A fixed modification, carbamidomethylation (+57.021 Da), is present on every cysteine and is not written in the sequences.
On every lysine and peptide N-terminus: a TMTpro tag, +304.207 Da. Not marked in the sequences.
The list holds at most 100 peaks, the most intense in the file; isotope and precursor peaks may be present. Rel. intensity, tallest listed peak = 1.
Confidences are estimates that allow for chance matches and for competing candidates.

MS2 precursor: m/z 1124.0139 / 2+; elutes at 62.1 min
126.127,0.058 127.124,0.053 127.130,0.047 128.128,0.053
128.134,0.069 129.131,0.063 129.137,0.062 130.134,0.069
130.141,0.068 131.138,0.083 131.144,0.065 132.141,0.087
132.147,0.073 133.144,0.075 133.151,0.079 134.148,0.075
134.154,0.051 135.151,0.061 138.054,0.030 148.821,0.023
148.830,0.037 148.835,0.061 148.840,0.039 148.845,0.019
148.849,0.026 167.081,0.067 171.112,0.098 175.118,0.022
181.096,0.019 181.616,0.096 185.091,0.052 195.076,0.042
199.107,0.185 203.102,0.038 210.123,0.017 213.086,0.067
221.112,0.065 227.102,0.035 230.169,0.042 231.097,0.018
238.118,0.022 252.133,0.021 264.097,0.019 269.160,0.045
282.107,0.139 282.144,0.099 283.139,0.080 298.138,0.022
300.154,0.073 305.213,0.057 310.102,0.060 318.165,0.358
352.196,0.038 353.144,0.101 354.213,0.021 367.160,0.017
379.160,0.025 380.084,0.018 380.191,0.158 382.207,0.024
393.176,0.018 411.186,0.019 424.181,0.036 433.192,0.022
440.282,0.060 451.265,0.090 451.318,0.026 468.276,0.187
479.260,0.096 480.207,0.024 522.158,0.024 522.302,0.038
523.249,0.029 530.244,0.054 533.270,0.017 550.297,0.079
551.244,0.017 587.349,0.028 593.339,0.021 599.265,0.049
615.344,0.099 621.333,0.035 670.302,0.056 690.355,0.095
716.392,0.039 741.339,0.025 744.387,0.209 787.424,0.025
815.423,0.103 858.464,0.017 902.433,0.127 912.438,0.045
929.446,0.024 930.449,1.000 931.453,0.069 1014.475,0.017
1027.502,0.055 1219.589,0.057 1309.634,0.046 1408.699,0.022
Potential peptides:
1. YFEADPPGQVAAS[+79.9663]PDPTT | 99%
Precursor error: +1.2 ppm
Share of listed intensity explained: 73%
Cleavages seen: 12 of 17
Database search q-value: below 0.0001
Neutral mass: 2246.013 Da
Explained peaks: 126.127: reporter ion, 127.124: reporter ion, 127.130: reporter ion, 128.128: reporter ion, 128.134: reporter ion, 129.131: reporter ion, 129.137: reporter ion, 130.134: reporter ion, 130.141: reporter ion, 131.138: reporter ion, 131.144: reporter ion, 132.141: reporter ion, 132.147: reporter ion, 133.144: reporter ion, 133.151: reporter ion, 134.148: reporter ion, 134.154: reporter ion, 135.151: reporter ion, 171.112: internal-VA, 181.096: internal-PT-H2O, 185.091: internal-DP-CO, 199.107: internal-PT, 203.102: y2-H2O, 213.086: internal-DP, 221.112: y2, 252.133: internal-PPG, 283.139: internal-PGQ, 300.154: y3-H2O, 305.213: cleaved tag, 318.165: y3, 367.160: internal-DPPG, 380.084: internal-S[+79.9663]PD, 380.191: internal-PPGQ, 382.207: internal-PGQV, 411.186: internal-PDPT, 433.192: y4, 440.282: a1, 468.276: b1, 479.260: internal-PPGQV, 530.244: y5, 550.297: internal-PPGQVA, 587.349: a2, 599.265: y6-H3PO4, 615.344: b2, 670.302: y7-H3PO4, 716.392: a3, 741.339: y8-H3PO4, 744.387: b3, 787.424: a4, 815.423: b4, 912.438: b5-H2O, 930.449: b5, 931.453: b5 iso1, 1027.502: b6, 1219.589: y13-H3PO4, 1309.634: b9, 1408.699: b10

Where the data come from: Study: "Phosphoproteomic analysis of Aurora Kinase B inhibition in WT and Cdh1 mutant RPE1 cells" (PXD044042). The sample comes from Homo sapiens. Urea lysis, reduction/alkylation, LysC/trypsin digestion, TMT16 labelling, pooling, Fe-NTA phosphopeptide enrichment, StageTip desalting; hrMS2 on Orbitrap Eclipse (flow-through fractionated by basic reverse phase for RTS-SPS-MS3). Experimental condition: strain: RPE1; material: cells; tmt mix: wild type and Cdh1 mutant, barasertib and untreated. Digest: trypsin. The mass spectrometer used was Orbitrap Eclipse, with HCD as the fragmentation method.